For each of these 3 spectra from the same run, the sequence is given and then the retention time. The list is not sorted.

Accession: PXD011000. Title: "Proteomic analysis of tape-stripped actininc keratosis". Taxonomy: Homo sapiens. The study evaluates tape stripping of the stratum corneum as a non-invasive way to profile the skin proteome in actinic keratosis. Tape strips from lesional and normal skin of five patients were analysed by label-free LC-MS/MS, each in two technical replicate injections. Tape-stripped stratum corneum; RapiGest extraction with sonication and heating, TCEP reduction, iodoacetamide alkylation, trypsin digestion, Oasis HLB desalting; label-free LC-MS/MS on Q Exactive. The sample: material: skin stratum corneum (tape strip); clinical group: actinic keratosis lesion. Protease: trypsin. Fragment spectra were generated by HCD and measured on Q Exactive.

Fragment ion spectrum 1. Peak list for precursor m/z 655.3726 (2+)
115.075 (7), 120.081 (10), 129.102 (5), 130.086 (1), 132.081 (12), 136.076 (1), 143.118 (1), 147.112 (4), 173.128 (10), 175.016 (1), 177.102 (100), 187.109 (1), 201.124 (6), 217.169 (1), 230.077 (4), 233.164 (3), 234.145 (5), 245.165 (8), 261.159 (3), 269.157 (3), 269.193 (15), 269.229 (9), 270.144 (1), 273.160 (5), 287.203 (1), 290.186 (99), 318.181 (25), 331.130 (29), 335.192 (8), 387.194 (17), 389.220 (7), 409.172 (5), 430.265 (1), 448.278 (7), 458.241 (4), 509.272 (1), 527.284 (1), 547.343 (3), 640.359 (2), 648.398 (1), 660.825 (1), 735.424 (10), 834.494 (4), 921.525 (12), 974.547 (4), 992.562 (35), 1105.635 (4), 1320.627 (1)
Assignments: 147.112 [y1 +K], 234.145 [y2 +S], 335.192 [y3 +T], 448.278 [y4 +L], 547.343 [y5 +V], 648.398 [y6 +T], 735.424 [y7 +S], 834.494 [y8 +V], 921.525 [y9 +S], 992.562 [y10 +A], 1105.635 [y11 +L], 318.181 [b2 +(cam)-FL], 389.220 [b3 +A], 129.102 [y1-18], 130.086 [y1-17], 430.265 [y4-18], 974.547 [y10-18], 458.241 [b4-18], 177.102 [a1], 290.186 [a2], 173.128 [int TV-28], 187.109 [int SV], 201.124 [int TV], 120.081 [imm(F)]
Sequence: (cam)-FLASVSTVLTSK
Confidence: 0.85
Elution time: 112.7 minutes

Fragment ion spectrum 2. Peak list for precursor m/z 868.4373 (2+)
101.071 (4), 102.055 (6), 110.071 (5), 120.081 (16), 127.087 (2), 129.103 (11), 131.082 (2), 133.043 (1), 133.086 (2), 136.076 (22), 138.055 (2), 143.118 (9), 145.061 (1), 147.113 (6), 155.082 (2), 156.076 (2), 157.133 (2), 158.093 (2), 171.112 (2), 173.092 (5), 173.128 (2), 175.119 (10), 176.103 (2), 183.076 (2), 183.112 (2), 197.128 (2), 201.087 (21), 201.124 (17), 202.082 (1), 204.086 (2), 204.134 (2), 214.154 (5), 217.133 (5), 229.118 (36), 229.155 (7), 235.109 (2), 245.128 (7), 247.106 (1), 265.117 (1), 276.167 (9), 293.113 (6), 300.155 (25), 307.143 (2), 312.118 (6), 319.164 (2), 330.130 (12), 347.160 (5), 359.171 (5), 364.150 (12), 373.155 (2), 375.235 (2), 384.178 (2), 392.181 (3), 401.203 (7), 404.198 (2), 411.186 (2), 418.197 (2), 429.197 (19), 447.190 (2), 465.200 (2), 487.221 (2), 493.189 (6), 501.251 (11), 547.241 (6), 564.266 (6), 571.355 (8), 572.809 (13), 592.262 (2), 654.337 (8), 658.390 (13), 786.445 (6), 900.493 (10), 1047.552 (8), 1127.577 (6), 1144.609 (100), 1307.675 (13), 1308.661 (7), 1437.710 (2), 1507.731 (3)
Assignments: 175.119 [y1 +R], 276.167 [y2 +T], 375.235 [y3 +V], 571.355 [y5 +PV], 658.390 [y6 +S], 786.445 [y7 +Q], 900.493 [y8 +N], 1047.552 [y9 +F], 1144.609 [y10 +P], 572.809 [y10^2], 1307.675 [y11 +Y], 654.337 [y11^2], 229.118 [b2 +VE], 300.155 [b3 +A], 429.197 [b4 +E], 592.262 [b5 +Y], 158.093 [y1-17], 1127.577 [y10-17], 411.186 [b4-18], 201.124 [a2], 401.203 [a4], 564.266 [a5], 173.092 [int EA-28], 183.076 [int EA-18], 197.128 [int PV], 201.087 [int EA], 217.133 [int PF-28], 245.128 [int PF], 265.117 [int EY-28], 293.113 [int EY], 312.118 [int EAE-18], 330.130 [int EAE], 359.171 [int PFN], 364.150 [int AEY], 493.189 [int EAEY], 101.071 [imm(Q)], 102.055 [imm(E)], 120.081 [imm(F)], 136.076 [imm(Y)]
Sequence: VEAEYPFNQSPVVTR
Confidence: 0.99
Elution time: 96.3 minutes

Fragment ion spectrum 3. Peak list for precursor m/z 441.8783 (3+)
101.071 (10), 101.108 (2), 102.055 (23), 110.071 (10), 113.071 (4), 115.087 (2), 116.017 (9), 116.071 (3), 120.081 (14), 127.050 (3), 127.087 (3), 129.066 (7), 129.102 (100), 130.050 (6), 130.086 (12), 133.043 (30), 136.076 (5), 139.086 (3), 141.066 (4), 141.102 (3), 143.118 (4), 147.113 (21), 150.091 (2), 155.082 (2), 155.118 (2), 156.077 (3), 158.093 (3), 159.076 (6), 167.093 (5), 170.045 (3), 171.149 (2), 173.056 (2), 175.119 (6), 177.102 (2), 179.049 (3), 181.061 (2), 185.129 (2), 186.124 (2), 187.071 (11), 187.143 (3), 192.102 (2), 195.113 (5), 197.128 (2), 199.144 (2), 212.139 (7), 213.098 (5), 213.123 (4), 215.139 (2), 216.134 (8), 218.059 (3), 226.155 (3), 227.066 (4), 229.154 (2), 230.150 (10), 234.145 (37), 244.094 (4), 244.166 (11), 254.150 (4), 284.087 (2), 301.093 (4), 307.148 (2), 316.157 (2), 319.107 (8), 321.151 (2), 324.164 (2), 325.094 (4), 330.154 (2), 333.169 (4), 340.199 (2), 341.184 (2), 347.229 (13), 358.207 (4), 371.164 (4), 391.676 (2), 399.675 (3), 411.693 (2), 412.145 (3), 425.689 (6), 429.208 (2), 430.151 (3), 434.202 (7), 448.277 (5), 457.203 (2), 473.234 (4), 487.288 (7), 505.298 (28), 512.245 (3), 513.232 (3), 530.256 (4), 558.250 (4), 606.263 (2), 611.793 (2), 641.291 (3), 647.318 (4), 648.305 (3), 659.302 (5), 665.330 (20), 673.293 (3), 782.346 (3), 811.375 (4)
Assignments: 147.113 [y1 +K], 234.145 [y2 +S], 347.229 [y3 +L], 448.277 [y4 +T], 505.298 [y5 +G], 665.330 [y6 +C(cam)], 333.169 [y6^2], 611.793 [y11^2], 230.150 [b2 +TK], 358.207 [b3 +Q], 473.234 [b4 +D], 530.256 [b5 +G], 659.302 [b6 +E], 330.154 [b6^2], 129.102 [y1-18], 130.086 [y1-17], 216.134 [y2-18], 487.288 [y5-18], 647.318 [y6-18], 648.305 [y6-17], 324.164 [y6-18^2], 212.139 [b2-18], 213.123 [b2-17], 340.199 [b3-18], 341.184 [b3-17], 512.245 [b5-18], 513.232 [b5-17], 641.291 [b6-18], 321.151 [b6-18^2], 319.107 [int C(cam)GT], 429.208 [int KQDG], 101.071 [imm(Q)], 101.108 [imm(K)], 102.055 [imm(E)], 133.043 [imm(C(cam))]
Sequence: TKQDGEC(cam)GTLSK
Confidence: 0.99
Elution time: 35.1 minutes